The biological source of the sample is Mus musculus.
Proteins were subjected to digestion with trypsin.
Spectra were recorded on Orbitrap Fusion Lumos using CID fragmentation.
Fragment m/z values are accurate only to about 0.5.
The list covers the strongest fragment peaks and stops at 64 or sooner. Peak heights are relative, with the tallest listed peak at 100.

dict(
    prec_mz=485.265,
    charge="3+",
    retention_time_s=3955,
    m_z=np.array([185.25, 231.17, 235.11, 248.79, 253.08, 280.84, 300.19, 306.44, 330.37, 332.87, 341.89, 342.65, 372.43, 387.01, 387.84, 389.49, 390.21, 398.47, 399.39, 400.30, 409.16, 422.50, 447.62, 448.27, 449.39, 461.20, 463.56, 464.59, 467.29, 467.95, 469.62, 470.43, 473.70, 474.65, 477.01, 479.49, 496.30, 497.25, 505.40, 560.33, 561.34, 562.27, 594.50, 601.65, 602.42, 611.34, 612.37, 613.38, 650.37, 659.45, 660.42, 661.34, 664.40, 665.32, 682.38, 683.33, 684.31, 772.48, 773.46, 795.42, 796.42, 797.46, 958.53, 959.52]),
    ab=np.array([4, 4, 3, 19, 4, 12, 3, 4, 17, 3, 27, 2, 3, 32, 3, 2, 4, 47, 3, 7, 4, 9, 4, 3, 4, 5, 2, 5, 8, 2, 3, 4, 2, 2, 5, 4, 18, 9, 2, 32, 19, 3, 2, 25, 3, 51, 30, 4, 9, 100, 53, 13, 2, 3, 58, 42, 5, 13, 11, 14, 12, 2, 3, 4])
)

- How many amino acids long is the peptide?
  Number of residues: 11.

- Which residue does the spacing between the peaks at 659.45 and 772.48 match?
  The gap comes to 113.03. The residue that fits is leucine or isoleucine (L/I), residue mass 113.08.

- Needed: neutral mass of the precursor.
  With 1.00728 as the proton mass, (m/z − 1.00728) × 3 = 1452.773 Da.

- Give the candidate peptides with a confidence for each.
  (+229.16)-C(+57.02)VAVIADSRPH [95%]

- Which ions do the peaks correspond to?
  253.08 -> y2 +PH, 496.30 -> y4 +SR, 248.79 -> y4²⁺, 611.34 -> y5 +D, 682.38 -> y6 +A, 341.89 -> y6²⁺, 795.42 -> y7 +I, 398.47 -> y7²⁺, 390.21 -> b1 +(+229.16)-C(+57.02), 560.33 -> b3 +VA, 280.84 -> b3²⁺, 659.45 -> b4 +V, 330.37 -> b4²⁺, 772.48 -> b5 +I, 387.01 -> b5²⁺, 422.50 -> b6²⁺ +A, 958.53 -> b7 +D, 601.65 -> b9²⁺ +SR, 235.11 -> y2-H2O, 664.40 -> y6-H2O, 665.32 -> y6-NH3, 660.42 -> b4 iso1

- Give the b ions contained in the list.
  b1, b3, b4, b5, b6, b7 and b9.